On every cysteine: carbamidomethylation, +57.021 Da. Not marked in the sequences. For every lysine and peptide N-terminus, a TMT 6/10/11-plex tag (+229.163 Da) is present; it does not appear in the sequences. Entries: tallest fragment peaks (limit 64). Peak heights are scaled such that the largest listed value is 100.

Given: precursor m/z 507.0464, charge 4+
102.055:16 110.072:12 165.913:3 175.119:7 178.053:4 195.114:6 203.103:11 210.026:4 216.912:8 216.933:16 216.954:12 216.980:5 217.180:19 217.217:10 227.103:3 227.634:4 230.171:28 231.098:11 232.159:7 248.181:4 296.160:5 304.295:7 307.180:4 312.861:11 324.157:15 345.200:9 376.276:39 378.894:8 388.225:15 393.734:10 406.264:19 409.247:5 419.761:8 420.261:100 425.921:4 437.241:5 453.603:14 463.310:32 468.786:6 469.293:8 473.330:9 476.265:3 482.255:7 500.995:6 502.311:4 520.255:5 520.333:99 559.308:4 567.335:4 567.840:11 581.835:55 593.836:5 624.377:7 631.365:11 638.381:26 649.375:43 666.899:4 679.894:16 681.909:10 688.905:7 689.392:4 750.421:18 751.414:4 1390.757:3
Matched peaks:
* 376.276 = y1 +K
* 463.310 = y2 +S
* 232.159 = y2++
* 520.333 = y3 +G
* 649.375 = y4 +E
* 750.421 = y5 +T
* 593.836 = y9++
* 345.200 = b1 +D
* 482.255 = b2 +H
* 420.261 = b3++ +K
* 468.786 = b4++ +P
* 312.861 = b4+++
* 581.835 = b6++ +PE
* 388.225 = b6+++
* 638.381 = b7++ +L
* 425.921 = b7+++
* 688.905 = b8++ +T
* 631.365 = y4-H2O
* 679.894 = b8-H2O++
* 195.114 = int(PP)
* 203.103 = int(TE-CO)
* 227.103 = int(PE)
* 231.098 = int(TE)
* 324.157 = int(PPE)
* 437.241 = int(PPEL)
* 102.055 = imm(E)
* 110.072 = imm(H)
* 230.171 = tag ion
Putative IDs:
1) DHKPPELTEGSK - confident, 99%
Modifications: only the fixed ones
Theoretical neutral mass: 2024.1511 Da
Mass error: +2.7 ppm
Matched intensity: 70%
Backbone bonds with an ion: 10 of 11
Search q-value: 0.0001
Residues whose order the peaks leave open: P5-E6

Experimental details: The origin of the sample is Rattus norvegicus. Sample conditions: material: adenohypophysis; multiplexed conditions: negative control and GnRH (gonadorelin) treated. Cleavage enzyme: trypsin. Spectra were acquired by HCD fragmentation; the instrument was Q Exactive HF.